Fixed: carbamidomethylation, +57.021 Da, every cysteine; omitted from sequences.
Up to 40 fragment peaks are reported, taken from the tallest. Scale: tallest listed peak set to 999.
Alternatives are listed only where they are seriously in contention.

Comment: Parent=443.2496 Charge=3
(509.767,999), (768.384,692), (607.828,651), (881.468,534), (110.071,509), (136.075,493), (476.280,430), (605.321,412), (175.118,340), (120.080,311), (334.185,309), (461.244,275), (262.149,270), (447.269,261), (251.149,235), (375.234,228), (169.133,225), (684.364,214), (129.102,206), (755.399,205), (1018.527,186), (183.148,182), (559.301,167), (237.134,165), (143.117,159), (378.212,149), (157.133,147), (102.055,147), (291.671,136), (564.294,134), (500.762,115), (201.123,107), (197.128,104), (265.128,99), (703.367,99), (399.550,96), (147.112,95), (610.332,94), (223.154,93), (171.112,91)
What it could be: {"LPVHLYETISR": "99%"}
Formula: C61H98N16O17
Monoisotopic mass: 1326.7296 Da
Precursor error: -2.0 ppm
Explained intensity: 77%
Neutral mass: 1326.727 Da
Residues whose order the peaks leave open: none
Labelled peaks:
102.055,imm(E)
110.071,imm(H)
136.075,imm(Y)
169.133,int. PV-CO
175.118,y1
183.148,a2
197.128,int. PV
201.123,int. IS
223.154,int. HL-CO
237.134,int. VH
251.149,int. HL
262.149,y2
334.185,int. PVH
375.234,y3
447.269,b4
476.280,y4
500.762,y8-H2O++
509.767,y8++
559.301,y9++
605.321,y5
607.828,y10++
610.332,int. PVHLY
768.384,y6
881.468,y7
1018.527,y8

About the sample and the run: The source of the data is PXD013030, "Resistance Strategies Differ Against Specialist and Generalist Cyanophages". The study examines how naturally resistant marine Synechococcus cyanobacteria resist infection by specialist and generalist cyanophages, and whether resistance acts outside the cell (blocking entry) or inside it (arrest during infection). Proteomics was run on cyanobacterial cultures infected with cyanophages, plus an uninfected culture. Conditions of this sample: organism: Synechococcus; treatment: cyanophage infection. The proteins were cleaved with trypsin. The instrument was Q Exactive, and the fragmentation method was HCD.